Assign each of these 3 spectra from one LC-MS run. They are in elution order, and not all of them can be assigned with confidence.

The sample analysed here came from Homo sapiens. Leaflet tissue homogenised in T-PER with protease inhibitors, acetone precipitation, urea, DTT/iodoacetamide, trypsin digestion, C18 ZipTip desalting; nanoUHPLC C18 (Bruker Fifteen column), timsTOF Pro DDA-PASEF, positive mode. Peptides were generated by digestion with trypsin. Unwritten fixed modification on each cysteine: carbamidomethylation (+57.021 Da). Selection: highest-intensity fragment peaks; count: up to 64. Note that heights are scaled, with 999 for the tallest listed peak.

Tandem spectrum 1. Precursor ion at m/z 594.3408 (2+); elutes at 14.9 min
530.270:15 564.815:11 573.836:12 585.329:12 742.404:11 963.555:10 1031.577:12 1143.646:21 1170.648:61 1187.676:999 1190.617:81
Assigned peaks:
585.329  parent-H2O++
742.404  b6
1031.577  y9
1187.676  parent
Likeliest peptide: RLTELETAVR
Match confidence: 0.60
Also possible: something else [0.40]

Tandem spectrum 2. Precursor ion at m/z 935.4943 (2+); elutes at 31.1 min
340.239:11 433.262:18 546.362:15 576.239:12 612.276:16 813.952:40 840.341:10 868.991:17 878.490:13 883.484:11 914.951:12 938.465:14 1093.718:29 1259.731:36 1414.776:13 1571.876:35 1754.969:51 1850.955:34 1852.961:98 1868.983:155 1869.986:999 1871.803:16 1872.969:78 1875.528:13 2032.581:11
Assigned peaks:
546.362  y5
813.952  y15++
868.991  y16-H2O++
1259.731  y11
1754.969  y16
1869.986  parent
Likeliest peptide: DQGPNVCALQQILGTKK
Match confidence: 0.90
Calculated monoisotopic mass: 1868.9778 Da
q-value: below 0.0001
Protein: Periostin (POSTN, Q15063)
Position in protein: 38-54

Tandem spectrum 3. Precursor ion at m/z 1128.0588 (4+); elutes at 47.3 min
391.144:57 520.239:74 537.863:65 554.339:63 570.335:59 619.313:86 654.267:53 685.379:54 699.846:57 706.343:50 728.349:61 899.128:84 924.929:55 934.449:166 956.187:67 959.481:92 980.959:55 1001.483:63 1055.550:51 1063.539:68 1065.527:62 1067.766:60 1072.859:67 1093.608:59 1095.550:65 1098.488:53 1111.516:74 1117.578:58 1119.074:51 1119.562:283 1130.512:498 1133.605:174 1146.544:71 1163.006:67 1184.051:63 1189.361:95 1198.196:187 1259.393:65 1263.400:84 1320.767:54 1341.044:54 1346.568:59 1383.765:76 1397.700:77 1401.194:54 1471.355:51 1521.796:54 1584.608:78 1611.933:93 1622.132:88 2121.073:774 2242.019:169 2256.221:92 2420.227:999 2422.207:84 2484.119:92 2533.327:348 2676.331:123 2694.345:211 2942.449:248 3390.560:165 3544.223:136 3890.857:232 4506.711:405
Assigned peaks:
520.239  b4
619.313  b5
706.343  b6
1055.550  y9-H2O
1117.578  y21++
1146.544  b10-NH3
1397.700  y26++
2121.073  y20
2420.227  y23
2533.327  y24
2676.331  y25-NH3
3890.857  y35
Likeliest peptide: DLYQVSNTELYEIFTCLGELGAIAQVHAENGDIIAQEQTR
Match confidence: 0.60
Also possible: something else [0.40]